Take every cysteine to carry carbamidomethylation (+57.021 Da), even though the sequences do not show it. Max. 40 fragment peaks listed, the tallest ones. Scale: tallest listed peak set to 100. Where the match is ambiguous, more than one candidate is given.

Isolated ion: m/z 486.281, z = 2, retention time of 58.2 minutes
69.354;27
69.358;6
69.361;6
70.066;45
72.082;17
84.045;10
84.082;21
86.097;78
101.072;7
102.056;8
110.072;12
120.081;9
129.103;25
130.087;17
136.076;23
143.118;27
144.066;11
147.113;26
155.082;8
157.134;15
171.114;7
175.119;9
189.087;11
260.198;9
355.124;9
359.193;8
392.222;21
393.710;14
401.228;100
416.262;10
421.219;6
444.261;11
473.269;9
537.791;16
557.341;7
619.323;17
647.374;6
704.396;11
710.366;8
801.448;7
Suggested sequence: GLPGTLQGTK
Assignment confidence: 0.90
Modified residues: none
Bond coverage: 4 of 9
Protein match: FAD-dependent oxidoreductase domain-containing protein 1 (Foxred1, Q3TQB2)
Taxon: Mus musculus
Residues whose order the peaks leave open: G1-L2, T5-T9
Fragment assignments:
* 70.07 = Imm-P
* 84.05 = Imm-Q-NH3
* 84.08 = Imm-K-NH3
* 86.10 = Imm-L/I
* 101.07 = Imm-Q
* 129.10 = y1-H2O
* 130.09 = y1-NH3
* 143.12 = a2
* 147.11 = y1
* 155.08 = PG internal
* 171.11 = b2
* 392.22 = y8-H2O^2
* 401.23 = y8^2
* 647.37 = y6
* 704.40 = y7
* 801.45 = y8

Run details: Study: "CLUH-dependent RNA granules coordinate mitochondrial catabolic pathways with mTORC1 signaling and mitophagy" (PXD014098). Material from Mus musculus was analysed. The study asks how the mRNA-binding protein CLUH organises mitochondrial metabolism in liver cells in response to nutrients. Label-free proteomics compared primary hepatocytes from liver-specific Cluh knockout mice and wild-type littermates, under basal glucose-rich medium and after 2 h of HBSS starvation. Conditions of this sample: material: primary hepatocytes; genotype: liver-specific Cluh knockout. Digested with trypsin. Fragmentation was carried out by HCD, with Q Exactive as the instrument.